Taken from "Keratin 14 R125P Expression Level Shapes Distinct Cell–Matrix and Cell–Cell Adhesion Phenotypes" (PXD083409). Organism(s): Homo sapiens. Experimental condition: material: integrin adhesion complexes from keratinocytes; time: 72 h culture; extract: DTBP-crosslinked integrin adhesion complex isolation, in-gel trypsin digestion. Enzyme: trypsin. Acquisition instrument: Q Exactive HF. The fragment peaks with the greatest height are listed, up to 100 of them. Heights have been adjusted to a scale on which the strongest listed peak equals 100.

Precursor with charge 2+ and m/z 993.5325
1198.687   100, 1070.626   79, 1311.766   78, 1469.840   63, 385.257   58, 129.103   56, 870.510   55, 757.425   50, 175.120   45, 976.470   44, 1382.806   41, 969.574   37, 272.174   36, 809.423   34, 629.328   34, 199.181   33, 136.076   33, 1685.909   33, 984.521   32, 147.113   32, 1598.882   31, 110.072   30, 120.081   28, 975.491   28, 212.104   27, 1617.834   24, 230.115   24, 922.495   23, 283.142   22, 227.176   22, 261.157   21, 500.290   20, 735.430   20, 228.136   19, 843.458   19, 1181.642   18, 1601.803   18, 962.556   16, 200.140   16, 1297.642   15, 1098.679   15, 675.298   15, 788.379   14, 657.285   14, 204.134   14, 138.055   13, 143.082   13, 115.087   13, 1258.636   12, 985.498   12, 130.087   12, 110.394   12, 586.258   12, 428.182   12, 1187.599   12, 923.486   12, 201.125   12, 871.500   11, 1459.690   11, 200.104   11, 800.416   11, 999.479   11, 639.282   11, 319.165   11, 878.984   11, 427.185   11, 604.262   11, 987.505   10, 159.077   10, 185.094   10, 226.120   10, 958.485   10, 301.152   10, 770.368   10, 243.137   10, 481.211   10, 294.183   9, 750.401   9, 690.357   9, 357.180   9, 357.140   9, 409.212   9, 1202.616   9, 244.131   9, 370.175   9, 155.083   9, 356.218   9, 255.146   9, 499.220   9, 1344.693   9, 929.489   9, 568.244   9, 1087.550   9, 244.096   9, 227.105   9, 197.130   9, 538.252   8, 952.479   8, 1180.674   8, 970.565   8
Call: AASASESALQTVIKEDLPR
How sure: secure, 99%
Molecular formula: C84H144N24O31; Backbone bonds with an ion: 17 of 18; Taxon: Homo sapiens
Annotated peaks: 1198.687 -> y10, 1070.626 -> y9, 1311.766 -> y11, 1469.840 -> y13, 385.257 -> y3, 870.510 -> y7, 757.425 -> y6, 175.120 -> y1, 1382.806 -> y12, 969.574 -> y8, 272.174 -> y2, 629.328 -> y5, 1685.909 -> y15, 984.521 -> precursor-H2O++, 1598.882 -> y14, 212.104 -> b3-H2O, 230.115 -> b3, 922.495 -> y17++, 283.142 -> b4-H2O, 500.290 -> y4, 735.430 -> y13++, 843.458 -> y15++, 1601.803 -> b16, 675.298 -> b8, 788.379 -> b9, 657.285 -> b8-H2O, 143.082 -> b2, 115.087 -> a2, 201.125 -> int. TV, 999.479 -> b11-H2O, 878.984 -> y16++, 604.262 -> b7, 159.077 -> int. AS, 301.152 -> b4, 770.368 -> b9-H2O, 370.175 -> b5-H2O, 255.146 -> y2-NH3, 499.220 -> b6-H2O, 1180.674 -> y10-H2O